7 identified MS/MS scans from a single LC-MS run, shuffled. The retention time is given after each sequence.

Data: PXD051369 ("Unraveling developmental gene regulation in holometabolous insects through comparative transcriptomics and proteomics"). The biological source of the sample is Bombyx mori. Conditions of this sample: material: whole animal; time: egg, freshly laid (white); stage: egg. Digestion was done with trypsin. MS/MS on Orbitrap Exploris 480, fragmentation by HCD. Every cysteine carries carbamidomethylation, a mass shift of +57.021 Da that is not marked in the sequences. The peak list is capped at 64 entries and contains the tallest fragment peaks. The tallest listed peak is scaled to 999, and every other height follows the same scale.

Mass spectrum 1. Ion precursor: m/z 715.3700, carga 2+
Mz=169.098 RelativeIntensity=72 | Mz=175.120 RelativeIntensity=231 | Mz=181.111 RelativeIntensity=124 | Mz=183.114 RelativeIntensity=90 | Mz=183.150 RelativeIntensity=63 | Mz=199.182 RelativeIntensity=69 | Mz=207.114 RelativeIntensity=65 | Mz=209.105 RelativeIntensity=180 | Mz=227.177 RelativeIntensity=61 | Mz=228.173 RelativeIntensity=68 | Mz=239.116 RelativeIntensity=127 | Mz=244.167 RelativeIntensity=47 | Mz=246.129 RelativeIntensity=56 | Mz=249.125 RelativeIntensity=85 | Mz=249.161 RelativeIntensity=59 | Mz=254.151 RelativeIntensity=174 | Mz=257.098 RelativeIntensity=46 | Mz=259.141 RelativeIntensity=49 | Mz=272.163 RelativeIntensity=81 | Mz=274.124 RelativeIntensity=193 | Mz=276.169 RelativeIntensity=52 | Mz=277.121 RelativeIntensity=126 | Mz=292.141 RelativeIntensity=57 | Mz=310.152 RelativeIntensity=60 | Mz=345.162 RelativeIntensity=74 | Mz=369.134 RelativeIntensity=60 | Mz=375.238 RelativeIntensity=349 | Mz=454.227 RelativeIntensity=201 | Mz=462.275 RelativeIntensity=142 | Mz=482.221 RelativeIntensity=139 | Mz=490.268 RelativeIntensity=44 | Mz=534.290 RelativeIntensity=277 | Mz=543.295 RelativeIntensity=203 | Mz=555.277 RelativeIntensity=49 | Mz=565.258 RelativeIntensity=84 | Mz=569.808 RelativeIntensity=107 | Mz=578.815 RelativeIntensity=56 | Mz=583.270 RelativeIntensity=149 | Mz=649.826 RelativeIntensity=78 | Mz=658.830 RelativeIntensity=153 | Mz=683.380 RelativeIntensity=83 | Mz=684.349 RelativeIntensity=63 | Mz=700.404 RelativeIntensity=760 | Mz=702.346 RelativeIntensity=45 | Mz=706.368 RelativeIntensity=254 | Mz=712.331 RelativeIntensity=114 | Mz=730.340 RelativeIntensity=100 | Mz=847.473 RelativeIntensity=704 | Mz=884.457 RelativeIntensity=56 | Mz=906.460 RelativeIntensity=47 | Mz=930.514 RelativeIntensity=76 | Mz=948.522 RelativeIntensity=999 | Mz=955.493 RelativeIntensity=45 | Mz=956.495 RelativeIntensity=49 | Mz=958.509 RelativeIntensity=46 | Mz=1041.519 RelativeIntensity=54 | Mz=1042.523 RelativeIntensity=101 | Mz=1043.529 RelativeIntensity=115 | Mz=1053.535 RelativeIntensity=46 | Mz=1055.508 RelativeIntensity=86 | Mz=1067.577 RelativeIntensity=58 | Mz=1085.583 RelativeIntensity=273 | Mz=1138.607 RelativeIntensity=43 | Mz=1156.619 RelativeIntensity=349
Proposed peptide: LCAHTFPLDVTR
Posterior probability: 99%
Fragment matches:
ion	m/z
y1	175.120
internal AH-CO	181.111
internal AH	209.105
internal HT	239.116
a2	246.129
internal TF	249.125
y2-NH3	259.141
b2	274.124
y2	276.169
internal AHT-H2O	292.141
internal AHT	310.152
b3	345.162
internal CAH	369.134
y3	375.238
a4	454.227
b4	482.221
y4	490.268
y9-H2O++	534.290
y9++	543.295
a5	555.277
b5-H2O	565.258
y10-H2O++	569.808
y10++	578.815
b5	583.270
y11-H2O++	649.826
y11++	658.830
y6-NH3	683.380
y6	700.404
a6	702.346
precursor-H2O++	706.368
b6-H2O	712.331
b6	730.340
y7	847.473
y8-H2O	930.514
y8	948.522
b9	1055.508
y9-H2O	1067.577
y9	1085.583
y10-H2O	1138.607
y10	1156.619
Elution time: 75.9 minutes

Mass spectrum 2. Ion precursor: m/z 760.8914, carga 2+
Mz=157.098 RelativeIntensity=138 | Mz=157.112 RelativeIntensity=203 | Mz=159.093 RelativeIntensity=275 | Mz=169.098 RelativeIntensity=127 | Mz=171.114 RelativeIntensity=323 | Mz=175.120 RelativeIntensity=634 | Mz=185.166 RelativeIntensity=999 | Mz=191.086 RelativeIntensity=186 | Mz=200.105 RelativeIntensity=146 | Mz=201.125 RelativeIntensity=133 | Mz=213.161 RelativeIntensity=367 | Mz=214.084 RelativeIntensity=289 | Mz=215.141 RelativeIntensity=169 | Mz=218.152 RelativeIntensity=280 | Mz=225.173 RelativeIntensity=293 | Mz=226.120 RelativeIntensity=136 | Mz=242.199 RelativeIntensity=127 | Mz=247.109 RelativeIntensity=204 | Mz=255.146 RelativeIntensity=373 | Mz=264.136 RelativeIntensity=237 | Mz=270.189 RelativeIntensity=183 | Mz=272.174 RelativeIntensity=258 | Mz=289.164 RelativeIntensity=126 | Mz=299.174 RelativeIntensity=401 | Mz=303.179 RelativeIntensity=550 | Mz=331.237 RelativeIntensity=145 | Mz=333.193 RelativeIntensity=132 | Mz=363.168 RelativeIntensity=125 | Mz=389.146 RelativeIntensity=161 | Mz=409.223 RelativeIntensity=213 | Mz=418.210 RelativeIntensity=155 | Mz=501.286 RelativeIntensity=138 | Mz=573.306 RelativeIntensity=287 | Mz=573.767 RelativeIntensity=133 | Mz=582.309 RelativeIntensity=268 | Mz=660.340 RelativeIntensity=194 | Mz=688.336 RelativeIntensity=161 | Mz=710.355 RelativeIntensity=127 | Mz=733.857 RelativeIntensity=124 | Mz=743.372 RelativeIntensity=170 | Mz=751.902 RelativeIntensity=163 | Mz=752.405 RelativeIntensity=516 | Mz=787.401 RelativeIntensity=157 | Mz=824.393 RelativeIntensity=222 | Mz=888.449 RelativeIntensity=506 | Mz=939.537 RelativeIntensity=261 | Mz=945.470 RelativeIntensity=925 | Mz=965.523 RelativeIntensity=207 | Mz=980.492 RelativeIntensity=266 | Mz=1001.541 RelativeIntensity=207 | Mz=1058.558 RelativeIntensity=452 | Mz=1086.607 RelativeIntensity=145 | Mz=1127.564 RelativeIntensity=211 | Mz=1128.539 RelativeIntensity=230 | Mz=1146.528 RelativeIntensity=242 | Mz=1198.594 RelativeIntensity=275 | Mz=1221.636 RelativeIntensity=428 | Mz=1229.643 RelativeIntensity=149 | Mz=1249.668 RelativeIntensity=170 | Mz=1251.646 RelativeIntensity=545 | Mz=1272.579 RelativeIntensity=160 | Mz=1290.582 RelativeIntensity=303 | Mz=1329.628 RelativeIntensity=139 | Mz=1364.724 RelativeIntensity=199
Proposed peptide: QYDLLTVDTPEAR
Posterior probability: 90%
Fragment matches:
ion	m/z
y1	175.120
a2	264.136
b3-H2O	389.146
y5	573.306
y6	688.336
y7	787.401
y8	888.449
y9	1001.541
y11	1229.643
b12-NH3	1329.628
Further peaks fit a co-eluting peptide: VAQYLGEVLEDQR/2 at m/z 760.39, with b2 171.114, b3 299.174, y2 303.179, y3 418.210, y5 660.340, y8 945.470, y9 1058.558
Elution time: 86.4 minutes

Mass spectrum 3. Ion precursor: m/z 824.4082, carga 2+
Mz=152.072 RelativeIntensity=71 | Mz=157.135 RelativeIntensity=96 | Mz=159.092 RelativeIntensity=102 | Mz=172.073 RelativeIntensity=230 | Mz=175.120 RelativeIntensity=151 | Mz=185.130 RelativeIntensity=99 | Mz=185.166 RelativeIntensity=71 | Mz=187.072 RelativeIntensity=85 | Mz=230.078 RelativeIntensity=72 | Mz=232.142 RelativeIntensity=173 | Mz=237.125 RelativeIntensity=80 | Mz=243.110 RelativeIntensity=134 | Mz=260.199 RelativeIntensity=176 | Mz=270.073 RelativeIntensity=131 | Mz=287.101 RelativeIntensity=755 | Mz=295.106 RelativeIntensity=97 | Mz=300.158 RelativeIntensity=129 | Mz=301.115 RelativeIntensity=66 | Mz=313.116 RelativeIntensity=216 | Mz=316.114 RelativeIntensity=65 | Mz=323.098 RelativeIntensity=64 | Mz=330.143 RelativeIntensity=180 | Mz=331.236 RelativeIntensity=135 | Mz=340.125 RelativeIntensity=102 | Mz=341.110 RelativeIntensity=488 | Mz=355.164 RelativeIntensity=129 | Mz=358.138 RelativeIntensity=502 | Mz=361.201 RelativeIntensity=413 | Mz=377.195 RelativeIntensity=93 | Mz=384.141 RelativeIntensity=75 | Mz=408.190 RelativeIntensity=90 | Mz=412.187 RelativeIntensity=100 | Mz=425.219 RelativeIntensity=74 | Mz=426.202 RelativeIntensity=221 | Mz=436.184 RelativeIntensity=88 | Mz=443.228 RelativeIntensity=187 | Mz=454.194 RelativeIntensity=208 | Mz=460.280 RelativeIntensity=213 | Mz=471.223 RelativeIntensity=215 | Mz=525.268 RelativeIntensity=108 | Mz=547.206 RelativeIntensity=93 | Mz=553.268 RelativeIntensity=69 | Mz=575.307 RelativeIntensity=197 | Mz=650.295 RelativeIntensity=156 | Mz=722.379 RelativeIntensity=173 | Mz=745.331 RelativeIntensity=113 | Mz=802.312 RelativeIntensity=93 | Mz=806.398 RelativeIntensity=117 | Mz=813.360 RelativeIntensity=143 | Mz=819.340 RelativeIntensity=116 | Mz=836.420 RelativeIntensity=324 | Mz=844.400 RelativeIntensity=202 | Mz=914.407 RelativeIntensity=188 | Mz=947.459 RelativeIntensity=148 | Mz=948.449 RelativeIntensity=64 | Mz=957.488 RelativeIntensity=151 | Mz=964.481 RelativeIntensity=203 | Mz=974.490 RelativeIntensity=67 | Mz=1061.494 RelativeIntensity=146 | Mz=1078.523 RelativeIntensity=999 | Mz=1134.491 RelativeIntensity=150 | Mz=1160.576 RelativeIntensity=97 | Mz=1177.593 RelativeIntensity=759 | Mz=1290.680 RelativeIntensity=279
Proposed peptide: GNDALVNQNFDEAIK
Posterior probability: 98%
Fragment matches:
ion	m/z
internal AL-CO	157.135
b2	172.073
internal AL	185.130
internal DA	187.072
internal ND	230.078
internal NQ	243.110
y2	260.199
b3-NH3	270.073
b3	287.101
internal DAL	300.158
internal NDA	301.115
internal DEA	316.114
a4	330.143
y3	331.236
b4-H2O	340.125
b4-NH3	341.110
b4	358.138
a5	443.228
b5-NH3	454.194
y4	460.280
b5	471.223
b6-NH3	553.268
y5	575.307
y6	722.379
y7	836.420
y8-NH3	947.459
y8	964.481
y9-NH3	1061.494
y9	1078.523
y10-NH3	1160.576
y10	1177.593
y11	1290.680
Elution time: 78.9 minutes

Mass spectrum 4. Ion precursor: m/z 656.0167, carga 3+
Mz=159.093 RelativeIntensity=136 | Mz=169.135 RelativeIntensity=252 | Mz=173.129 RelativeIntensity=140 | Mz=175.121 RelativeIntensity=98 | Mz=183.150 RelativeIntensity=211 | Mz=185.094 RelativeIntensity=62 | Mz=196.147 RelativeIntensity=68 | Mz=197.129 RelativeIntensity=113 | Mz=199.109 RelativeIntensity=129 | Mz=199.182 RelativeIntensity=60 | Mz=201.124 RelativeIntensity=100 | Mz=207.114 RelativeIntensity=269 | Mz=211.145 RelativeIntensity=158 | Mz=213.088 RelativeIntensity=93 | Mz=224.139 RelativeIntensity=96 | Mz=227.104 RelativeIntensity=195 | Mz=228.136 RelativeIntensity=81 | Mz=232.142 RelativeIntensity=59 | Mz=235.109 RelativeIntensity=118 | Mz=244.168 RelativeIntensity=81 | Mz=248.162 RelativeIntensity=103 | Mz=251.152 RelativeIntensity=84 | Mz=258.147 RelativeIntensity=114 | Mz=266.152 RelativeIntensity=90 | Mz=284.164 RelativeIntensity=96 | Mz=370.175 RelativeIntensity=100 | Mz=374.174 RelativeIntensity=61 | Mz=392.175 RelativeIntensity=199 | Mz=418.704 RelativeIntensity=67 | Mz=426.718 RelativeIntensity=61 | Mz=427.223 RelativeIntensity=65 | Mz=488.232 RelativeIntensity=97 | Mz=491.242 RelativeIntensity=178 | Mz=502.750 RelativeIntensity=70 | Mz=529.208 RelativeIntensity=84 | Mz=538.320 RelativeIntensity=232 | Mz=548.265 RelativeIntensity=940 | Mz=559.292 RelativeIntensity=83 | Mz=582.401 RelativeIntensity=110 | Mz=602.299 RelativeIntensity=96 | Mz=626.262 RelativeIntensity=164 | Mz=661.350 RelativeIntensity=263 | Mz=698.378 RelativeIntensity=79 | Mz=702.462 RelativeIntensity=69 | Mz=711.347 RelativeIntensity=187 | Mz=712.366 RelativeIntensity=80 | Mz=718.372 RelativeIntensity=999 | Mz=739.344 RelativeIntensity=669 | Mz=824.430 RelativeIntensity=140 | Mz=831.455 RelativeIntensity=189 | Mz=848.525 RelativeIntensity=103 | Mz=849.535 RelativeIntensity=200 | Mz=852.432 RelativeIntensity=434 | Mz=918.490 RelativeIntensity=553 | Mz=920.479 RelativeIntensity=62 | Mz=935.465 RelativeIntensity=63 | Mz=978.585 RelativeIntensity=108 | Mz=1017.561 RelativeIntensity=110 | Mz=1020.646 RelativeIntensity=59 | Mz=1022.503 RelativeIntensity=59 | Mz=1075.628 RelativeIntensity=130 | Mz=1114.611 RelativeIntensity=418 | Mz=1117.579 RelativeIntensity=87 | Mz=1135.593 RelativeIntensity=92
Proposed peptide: LPDFEHLPVSLGLGVCGR
Posterior probability: 99%
Fragment matches:
ion	m/z
internal PV-CO	169.135
internal SL-CO	173.129
y1	175.121
a2	183.150
internal PD-CO	185.094
internal PV	197.129
internal SL	201.124
b2	211.145
internal PD	213.088
internal GLG	228.136
y2	232.142
internal HL	251.152
internal SLG	258.147
internal PVS-H2O	266.152
internal PVS	284.164
b6++	370.175
y3	392.175
b7++	426.718
b7++ iso1	427.223
y4	491.242
internal DFEH	529.208
y5	548.265
b10-H2O++	559.292
internal PDFEH	626.262
y6	661.350
a6	711.347
y7	718.372
b6	739.344
a7	824.430
y8	831.455
b7	852.432
y9	918.490
y10	1017.561
y11	1114.611
b10-H2O	1117.579
b10	1135.593
Elution time: 111.5 minutes

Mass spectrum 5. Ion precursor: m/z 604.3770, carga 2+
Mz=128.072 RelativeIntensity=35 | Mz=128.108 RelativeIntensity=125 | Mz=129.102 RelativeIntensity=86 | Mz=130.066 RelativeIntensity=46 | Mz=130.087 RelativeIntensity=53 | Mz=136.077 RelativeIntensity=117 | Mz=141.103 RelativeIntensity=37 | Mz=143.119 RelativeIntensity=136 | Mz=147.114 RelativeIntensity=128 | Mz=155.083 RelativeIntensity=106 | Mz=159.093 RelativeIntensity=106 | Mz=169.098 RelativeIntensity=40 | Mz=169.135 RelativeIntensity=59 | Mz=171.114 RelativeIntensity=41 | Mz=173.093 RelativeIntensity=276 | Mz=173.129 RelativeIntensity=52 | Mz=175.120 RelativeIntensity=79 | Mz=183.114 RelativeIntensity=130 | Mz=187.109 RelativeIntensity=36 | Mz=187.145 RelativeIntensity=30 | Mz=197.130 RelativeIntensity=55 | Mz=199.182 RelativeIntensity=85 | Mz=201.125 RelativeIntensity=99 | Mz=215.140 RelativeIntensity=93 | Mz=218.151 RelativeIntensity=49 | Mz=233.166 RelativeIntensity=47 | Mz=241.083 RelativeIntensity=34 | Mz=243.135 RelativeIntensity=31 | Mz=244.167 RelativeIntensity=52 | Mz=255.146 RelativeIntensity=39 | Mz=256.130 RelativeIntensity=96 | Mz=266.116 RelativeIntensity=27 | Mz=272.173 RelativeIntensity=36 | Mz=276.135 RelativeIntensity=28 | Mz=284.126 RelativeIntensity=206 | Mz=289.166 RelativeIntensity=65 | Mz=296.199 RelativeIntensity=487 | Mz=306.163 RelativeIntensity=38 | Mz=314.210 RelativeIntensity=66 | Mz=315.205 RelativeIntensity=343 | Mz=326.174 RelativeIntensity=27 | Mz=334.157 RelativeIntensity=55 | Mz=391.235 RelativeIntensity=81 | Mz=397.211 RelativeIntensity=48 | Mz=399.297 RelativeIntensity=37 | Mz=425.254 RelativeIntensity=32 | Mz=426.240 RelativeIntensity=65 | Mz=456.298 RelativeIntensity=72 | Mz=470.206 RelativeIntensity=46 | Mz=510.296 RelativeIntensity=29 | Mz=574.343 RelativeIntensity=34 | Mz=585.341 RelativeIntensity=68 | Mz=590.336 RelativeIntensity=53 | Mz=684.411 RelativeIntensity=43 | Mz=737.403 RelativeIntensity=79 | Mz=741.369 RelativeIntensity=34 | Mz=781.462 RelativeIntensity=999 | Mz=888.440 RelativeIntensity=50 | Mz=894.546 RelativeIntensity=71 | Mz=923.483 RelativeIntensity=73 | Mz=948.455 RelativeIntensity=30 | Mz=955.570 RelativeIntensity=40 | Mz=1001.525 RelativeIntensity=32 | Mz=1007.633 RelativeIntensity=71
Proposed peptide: VTLIPVEALPR
Posterior probability: 99%
Fragment matches:
ion	m/z
internal PV-CO	169.135
a2	173.129
y1	175.120
b2-H2O	183.114
internal TL-CO	187.145
internal PV	197.130
b2	201.125
internal TL	215.140
y2-NH3	255.146
y2	272.173
b3-H2O	296.199
b3	314.210
internal PVE	326.174
y7++	391.235
internal PVEA	397.211
y4	456.298
internal PVEAL	510.296
y5	585.341
y6	684.411
y7	781.462
y8	894.546
y9	1007.633
Elution time: 104.3 minutes

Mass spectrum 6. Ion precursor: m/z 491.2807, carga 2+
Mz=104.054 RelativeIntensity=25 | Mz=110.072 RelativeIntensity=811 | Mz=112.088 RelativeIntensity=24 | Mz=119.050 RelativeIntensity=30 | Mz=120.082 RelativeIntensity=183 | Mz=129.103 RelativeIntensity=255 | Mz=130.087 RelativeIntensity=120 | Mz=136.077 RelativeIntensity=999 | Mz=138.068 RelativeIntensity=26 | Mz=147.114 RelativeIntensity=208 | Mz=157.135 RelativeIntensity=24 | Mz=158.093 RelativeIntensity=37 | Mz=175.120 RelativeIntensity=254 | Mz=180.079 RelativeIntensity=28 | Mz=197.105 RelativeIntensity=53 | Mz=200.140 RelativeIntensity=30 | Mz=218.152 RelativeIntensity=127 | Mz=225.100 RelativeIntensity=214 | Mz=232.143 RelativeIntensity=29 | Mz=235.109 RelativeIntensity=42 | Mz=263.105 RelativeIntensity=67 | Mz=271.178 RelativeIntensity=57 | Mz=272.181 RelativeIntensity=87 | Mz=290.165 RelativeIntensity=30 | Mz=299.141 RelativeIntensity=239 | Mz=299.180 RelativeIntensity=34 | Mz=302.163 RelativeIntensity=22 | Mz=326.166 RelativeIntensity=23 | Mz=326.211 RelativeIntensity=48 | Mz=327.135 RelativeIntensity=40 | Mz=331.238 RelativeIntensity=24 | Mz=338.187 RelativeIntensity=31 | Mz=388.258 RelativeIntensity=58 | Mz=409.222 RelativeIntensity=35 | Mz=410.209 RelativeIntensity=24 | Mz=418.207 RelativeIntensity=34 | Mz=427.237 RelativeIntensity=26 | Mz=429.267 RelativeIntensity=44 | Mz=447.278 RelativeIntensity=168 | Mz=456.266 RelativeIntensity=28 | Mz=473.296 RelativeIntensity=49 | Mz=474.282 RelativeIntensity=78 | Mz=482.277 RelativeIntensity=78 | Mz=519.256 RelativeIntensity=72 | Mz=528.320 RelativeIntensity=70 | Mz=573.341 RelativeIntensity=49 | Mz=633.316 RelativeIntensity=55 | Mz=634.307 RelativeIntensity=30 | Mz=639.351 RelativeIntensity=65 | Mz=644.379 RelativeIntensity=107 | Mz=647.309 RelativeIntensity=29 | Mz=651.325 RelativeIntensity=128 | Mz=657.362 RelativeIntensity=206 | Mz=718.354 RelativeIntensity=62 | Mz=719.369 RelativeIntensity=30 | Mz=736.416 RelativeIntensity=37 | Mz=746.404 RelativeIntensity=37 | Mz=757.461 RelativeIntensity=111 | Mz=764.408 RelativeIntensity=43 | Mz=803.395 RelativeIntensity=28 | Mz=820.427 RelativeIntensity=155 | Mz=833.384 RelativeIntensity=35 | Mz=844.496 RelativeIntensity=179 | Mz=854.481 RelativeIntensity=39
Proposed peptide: HSIAGQGLAK
Posterior probability: 99%
Fragment matches:
ion	m/z
imm(H)	110.072
y1-H2O	129.103
y1-NH3	130.087
y1	147.114
a2	197.105
y2-H2O	200.140
y2	218.152
b2	225.100
b7++	326.166
y3	331.238
b3	338.187
y4	388.258
b4	409.222
precursor-H2O++	482.277
y6	573.341
b7-H2O	633.316
y7	644.379
b7	651.325
a8	736.416
b8-H2O	746.404
y8	757.461
b8	764.408
y9	844.496
Elution time: 28.2 minutes

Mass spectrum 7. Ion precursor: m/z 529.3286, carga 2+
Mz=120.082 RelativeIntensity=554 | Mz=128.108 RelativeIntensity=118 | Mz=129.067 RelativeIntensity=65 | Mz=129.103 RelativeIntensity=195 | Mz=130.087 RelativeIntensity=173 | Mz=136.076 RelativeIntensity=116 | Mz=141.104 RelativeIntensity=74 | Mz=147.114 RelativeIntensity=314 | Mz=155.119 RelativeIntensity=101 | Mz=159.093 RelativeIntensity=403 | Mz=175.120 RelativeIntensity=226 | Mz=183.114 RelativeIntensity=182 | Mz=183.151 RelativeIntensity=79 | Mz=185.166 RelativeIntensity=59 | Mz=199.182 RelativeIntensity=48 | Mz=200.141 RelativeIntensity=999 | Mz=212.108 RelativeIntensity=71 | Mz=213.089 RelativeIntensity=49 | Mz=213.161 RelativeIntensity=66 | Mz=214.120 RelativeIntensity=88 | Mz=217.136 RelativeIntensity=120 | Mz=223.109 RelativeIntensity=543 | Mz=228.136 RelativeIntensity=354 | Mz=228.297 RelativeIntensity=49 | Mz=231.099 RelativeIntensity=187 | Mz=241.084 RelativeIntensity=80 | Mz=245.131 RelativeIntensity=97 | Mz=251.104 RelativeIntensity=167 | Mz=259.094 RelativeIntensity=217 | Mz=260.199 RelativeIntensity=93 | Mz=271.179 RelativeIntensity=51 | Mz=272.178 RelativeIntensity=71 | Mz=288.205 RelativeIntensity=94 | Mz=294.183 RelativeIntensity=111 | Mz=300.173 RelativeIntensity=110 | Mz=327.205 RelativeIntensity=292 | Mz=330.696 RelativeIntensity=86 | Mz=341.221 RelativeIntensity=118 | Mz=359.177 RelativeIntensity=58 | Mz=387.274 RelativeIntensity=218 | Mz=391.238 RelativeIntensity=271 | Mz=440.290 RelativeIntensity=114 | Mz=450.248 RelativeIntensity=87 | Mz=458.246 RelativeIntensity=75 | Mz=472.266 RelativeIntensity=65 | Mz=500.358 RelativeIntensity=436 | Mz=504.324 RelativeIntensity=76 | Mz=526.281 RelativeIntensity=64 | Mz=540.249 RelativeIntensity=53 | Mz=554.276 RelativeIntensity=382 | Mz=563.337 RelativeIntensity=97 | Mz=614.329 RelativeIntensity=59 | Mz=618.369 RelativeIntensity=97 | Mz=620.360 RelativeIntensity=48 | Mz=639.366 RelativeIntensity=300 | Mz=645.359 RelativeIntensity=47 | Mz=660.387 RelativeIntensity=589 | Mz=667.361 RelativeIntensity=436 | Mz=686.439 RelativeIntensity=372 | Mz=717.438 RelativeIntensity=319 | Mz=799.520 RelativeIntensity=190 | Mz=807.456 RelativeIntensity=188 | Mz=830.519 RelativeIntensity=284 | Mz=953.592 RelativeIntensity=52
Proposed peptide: NLIVNLMLK
Posterior probability: 99%
Fragment matches:
ion	m/z
y1-H2O	129.103
y1-NH3	130.087
y1	147.114
a2	200.141
b2	228.136
y2	260.199
internal IVN	327.205
b3	341.221
internal NLM	359.177
y3	391.238
b4	440.290
internal VNLM	458.246
internal NLML	472.266
y4	504.324
y5	618.369
y6	717.438
y7	830.519
Further peaks fit a co-eluting peptide: SYFPIQFR/2 at m/z 529.28, with y1 175.120, b2 251.104, y3 450.248, y4 563.337, y5 660.387, y6 807.456
Elution time: 108.1 minutes